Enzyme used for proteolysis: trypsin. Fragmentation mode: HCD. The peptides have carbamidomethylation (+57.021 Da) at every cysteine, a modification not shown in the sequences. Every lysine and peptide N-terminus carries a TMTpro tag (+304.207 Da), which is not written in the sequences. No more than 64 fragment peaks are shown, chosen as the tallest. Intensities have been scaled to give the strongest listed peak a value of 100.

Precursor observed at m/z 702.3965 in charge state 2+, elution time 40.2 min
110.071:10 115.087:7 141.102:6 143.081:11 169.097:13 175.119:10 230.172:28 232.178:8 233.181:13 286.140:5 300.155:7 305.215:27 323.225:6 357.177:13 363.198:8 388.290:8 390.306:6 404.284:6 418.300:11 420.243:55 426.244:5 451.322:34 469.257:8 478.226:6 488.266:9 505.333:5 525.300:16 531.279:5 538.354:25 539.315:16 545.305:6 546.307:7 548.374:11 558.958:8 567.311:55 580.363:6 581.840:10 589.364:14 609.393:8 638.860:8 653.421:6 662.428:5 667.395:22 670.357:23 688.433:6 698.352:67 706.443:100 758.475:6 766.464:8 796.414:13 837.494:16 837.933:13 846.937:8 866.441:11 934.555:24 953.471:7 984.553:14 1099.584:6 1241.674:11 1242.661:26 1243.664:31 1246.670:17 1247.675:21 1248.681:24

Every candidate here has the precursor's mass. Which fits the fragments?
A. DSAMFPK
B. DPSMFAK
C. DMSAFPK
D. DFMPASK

Answer: D

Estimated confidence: secure, 99%
Peak identities:
- 141.102: int. PA-CO
- 169.097: int. PA
- 305.215: intact tag
- 420.243: b1
- 451.322: y1
- 538.354: y2
- 539.315: a2
- 567.311: b2
- 609.393: y3
- 670.357: a3
- 688.433: y4-H2O
- 698.352: b3
- 706.443: y4
- 866.441: b5
- 953.471: b6
- 984.553: y6